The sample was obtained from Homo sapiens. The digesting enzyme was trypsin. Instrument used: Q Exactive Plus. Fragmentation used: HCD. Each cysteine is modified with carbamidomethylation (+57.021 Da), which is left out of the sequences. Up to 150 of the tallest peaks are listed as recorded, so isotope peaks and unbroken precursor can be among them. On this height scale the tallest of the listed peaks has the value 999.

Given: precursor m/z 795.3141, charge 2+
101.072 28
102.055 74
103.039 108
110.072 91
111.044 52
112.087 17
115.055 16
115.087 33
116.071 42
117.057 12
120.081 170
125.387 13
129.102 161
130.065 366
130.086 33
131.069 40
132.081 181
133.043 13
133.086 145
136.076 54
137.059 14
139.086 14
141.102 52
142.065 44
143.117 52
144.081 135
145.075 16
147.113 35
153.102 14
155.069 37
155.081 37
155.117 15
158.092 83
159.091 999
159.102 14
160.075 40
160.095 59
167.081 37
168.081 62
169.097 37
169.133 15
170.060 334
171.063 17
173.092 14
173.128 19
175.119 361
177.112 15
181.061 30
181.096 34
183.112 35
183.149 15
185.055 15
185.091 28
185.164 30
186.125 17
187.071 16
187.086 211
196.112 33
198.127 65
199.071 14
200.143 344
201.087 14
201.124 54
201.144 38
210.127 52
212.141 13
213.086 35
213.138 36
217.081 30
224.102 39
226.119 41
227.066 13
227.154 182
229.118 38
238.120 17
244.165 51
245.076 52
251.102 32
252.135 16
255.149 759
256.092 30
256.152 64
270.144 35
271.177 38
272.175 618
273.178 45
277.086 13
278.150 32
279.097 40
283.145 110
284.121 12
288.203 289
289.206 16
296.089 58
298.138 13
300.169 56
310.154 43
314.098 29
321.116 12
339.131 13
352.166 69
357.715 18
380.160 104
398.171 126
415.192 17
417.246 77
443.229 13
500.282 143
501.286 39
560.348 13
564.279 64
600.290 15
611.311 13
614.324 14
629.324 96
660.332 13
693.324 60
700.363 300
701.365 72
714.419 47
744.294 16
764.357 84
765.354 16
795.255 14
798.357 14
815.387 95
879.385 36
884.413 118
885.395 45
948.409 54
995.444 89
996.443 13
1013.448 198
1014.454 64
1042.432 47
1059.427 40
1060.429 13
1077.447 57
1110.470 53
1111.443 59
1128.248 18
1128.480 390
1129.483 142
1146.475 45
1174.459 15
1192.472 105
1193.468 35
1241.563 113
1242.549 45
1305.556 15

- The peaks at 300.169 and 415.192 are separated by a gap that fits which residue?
  That is a gap of 115.023, so it matches aspartate (D) (residue mass 115.027).

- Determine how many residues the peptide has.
  Number of residues: 12.

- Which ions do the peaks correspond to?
  y1 175.119, y2 288.203, y3 417.246, y4 564.279, y5 693.324, y6 764.357, y7 879.385, b2 300.169, b3 415.192, y1-NH3 158.092, y2-NH3 271.177, y4-CH4SO 500.282, y5-CH4SO 629.324, y6-CH4SO 700.363, y7-CH4SO 815.387, y8-H3PO4 948.409, y9-H3PO4 1077.447, y10-H3PO4 1192.472, y11-H3PO4 1305.556, a2 272.175, immonium E 102.055, immonium R-NH3 112.087, immonium W 159.091, immonium W isotope 160.095, a2 isotope 273.178, y2 isotope 289.206, y4-CH4SO isotope 501.286, y6-CH4SO isotope 701.365, y6 isotope 765.354, y10-H3PO4 isotope 1193.468

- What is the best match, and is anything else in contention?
  WLDES[Phospho]DAEM[Oxidation]ELR
Conf.: near certain, 99%
Other contenders: none

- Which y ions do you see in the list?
  y1, y2, y3, y4, y5, y6 and y7.

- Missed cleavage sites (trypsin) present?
  No missed cleavages.